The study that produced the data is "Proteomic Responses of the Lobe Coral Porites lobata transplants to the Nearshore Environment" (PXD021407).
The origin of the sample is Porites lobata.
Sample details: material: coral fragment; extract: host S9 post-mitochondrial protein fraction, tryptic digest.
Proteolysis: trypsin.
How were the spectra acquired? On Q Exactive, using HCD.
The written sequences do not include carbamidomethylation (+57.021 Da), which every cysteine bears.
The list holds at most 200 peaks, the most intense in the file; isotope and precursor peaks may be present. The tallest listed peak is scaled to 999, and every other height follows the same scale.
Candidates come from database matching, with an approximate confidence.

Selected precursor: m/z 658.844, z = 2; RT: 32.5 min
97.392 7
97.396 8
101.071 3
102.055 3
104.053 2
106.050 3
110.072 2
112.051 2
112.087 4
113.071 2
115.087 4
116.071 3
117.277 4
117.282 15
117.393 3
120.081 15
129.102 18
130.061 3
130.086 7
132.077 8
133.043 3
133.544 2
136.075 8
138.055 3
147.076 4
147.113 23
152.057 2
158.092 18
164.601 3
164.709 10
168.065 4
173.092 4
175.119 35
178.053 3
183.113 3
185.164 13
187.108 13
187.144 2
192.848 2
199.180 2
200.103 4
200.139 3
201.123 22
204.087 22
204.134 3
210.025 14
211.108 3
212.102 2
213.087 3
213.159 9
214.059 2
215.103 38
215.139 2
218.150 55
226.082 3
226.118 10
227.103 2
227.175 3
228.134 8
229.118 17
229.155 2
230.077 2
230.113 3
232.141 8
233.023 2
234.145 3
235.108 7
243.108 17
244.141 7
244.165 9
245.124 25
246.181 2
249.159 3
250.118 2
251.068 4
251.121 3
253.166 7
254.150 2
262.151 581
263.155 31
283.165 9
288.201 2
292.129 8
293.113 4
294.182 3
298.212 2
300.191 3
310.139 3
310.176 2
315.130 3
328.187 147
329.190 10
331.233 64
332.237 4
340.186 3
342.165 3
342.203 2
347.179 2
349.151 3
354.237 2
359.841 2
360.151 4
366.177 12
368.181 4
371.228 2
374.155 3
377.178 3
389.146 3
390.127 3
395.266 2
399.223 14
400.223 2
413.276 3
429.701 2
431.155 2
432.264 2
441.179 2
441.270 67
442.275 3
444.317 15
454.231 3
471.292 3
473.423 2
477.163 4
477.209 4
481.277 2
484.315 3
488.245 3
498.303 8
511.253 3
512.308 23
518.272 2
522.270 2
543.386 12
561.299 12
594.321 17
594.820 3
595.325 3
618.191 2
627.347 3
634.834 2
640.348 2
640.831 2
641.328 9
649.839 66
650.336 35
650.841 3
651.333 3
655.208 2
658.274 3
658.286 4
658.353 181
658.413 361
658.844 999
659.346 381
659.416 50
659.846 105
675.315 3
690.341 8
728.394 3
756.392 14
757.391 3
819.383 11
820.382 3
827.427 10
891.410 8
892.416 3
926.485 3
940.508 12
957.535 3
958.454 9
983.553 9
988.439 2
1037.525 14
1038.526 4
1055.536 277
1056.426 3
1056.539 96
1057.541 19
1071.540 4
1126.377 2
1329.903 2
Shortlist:
- EVIREEAIDSR | high
Molecular formula: C54H93N17O21; Calculated mass: 1315.6732 Da; Share of listed intensity explained: 65%; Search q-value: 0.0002; Source protein: Thypedin (PLOB_00027377, A0ABN8NT82); Organism: Porites lobata; Measured neutral mass: 1315.673 Da; Residues whose order the peaks leave open: none
Assigned peaks: 102.055 -> a(1); 112.087 -> R-NH3 immonium; 158.092 -> y(1)-NH3; 175.119 -> y(1); 185.164 -> VI-CO internal; 201.123 -> a(2); 211.108 -> b(2)-H2O; 213.159 -> VI internal; 229.118 -> b(2); 244.141 -> y(2)-H2O; 245.124 -> y(2)-NH3; 262.151 -> y(2); 263.155 -> y(2) M+1; 342.203 -> b(3); 360.151 -> y(3)-NH3; 377.178 -> y(3); 481.277 -> b(4)-NH3; 488.245 -> y(8)^2; 498.303 -> b(4); 561.299 -> y(5); 594.321 -> y(10)^2; 594.820 -> y(10)^2 M+1; 595.325 -> y(10)^2 M+2; 627.347 -> b(5); 649.839 -> parent-H2O^2; 650.336 -> parent-H2O^2 M+1; 650.841 -> parent-H2O^2 M+2; 658.844 -> parent^2; 659.346 -> parent^2 M+1; 659.846 -> parent^2 M+2; 690.341 -> y(6); 728.394 -> a(6); 756.392 -> b(6); 757.391 -> b(6) M+1; 819.383 -> y(7); 820.382 -> y(7) M+1; 827.427 -> b(7); 940.508 -> b(8); 958.454 -> y(8)-NH3; 1037.525 -> b(9)-H2O; 1038.526 -> b(9)-H2O M+1; 1055.536 -> b(9); 1056.539 -> b(9) M+1; 1057.541 -> b(9) M+2; 1071.540 -> y(9)-NH3